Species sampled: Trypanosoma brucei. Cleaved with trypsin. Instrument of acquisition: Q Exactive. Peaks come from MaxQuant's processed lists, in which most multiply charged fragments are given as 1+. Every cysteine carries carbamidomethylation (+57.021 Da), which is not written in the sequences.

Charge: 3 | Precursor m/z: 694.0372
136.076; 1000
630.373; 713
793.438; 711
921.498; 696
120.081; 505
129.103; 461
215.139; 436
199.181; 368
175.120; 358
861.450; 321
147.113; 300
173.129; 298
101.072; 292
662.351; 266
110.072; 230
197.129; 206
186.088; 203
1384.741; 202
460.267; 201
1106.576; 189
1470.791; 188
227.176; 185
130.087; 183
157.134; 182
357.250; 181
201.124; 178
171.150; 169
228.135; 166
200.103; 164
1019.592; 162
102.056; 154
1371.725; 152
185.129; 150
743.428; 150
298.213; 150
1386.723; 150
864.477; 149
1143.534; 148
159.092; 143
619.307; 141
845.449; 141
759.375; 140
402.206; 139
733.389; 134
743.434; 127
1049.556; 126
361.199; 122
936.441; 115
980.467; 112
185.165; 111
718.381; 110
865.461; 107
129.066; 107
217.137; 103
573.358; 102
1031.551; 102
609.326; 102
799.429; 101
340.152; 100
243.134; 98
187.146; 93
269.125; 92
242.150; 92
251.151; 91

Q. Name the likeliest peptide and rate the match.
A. KYEIQAQLGQGAYGIVWR - secure, 99%

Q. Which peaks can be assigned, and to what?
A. 175.120 (y1), 361.199 (y2), 460.267 (y3), 573.358 (y4), 630.373 (y5), 793.438 (y6), 864.477 (y7), 921.498 (y8), 1049.556 (y9), 1106.576 (y10), 662.351 (b5), 733.389 (b6), 861.450 (b7), 1031.551 (b9), 101.072 (immonium Q), 102.056 (immonium E), 136.076 (immonium Y), 159.092 (immonium W)

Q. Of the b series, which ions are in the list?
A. b5, b6, b7 and b9.

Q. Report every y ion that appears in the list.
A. y1, y2, y3, y4, y5, y6, y7, y8, y9 and y10.

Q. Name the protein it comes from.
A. Mitogen-activated protein kinase (Tb10.70.2070, Q38B88), residues 12 to 29.

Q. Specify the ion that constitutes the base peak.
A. m/z 136.076 is assigned as immonium Y, that is, the immonium ion of tyrosine.